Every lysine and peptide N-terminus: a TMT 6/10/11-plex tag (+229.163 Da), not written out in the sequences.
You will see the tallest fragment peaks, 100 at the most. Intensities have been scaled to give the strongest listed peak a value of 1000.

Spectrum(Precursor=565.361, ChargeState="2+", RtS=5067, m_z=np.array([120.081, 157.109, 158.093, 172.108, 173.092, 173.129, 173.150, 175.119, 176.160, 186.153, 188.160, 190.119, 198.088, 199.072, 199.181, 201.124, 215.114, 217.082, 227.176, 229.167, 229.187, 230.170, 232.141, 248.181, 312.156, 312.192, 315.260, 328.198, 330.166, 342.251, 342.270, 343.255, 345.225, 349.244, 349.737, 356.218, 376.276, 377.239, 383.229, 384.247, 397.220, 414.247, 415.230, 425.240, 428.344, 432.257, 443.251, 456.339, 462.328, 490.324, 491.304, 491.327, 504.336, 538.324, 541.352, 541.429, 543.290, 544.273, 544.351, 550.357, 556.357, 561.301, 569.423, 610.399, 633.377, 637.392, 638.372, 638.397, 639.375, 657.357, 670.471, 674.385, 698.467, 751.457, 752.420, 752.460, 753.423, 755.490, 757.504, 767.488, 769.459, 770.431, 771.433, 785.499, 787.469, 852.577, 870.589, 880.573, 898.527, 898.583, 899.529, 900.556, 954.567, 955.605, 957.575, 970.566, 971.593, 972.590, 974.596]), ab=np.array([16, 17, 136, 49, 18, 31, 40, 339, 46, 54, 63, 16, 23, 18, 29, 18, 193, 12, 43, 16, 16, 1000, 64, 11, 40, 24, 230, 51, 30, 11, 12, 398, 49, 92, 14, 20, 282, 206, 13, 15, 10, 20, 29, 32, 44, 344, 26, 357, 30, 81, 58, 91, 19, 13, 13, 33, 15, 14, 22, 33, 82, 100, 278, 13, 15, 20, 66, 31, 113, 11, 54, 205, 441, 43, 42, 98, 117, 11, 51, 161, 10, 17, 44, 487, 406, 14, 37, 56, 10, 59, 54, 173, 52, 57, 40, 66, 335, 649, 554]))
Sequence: LLLESIGR - 99%
Molecular formula: C48[13C]4H93N12[15N]O14 | Share of listed intensity explained: 60% | Neutral mass: 1128.707 Da
Annotated peaks:
y1+	175.119
y2+	232.141
y3+	345.225
y4+	432.257
y5+	561.301
y6+	674.385
y7+	787.469
b1+	343.255
b2+	456.339
b3+	569.423
b4+	698.467
b5+	785.499
b6+	898.583
b7+	955.605
y1-H2O+	157.109
y1-NH3+	158.093
y2-NH3+	215.114
y3-NH3+	328.198
y4-H2O+	414.247
y4-NH3+	415.230
y5-H2O+	543.290
y5-NH3+	544.273
y6-NH3+	657.357
y7-H2O+	769.459
b5-H2O+	767.488
b6-H2O+	880.573
a1+	315.260
a2+	428.344
a3+	541.429
a4+	670.471
a5+	757.504
a6+	870.589
prec-H2O++	556.357
int. SI-CO	173.129
int. ES-H2O	199.072
int. LL-CO	199.181
int. SI	201.124
int. ES	217.082
int. LL	227.176
int. LES-H2O	312.156
int. LES	330.166
int. LLE	356.218
int. LLES	443.251
tag ion	230.170

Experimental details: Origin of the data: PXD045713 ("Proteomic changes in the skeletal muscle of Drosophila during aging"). The specimen is from Drosophila melanogaster. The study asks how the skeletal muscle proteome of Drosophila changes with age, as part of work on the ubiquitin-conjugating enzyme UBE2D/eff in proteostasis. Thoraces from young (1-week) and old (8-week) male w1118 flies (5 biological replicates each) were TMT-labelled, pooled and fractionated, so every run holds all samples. Experimental condition: run type: fraction series; strain: w1118; material: thorax (skeletal muscle), male; mixed conditions: age 1 week and 8 weeks; fraction: 14. The proteins had been digested by trypsin. Fragmentation: HCD; instrument: Orbitrap Fusion.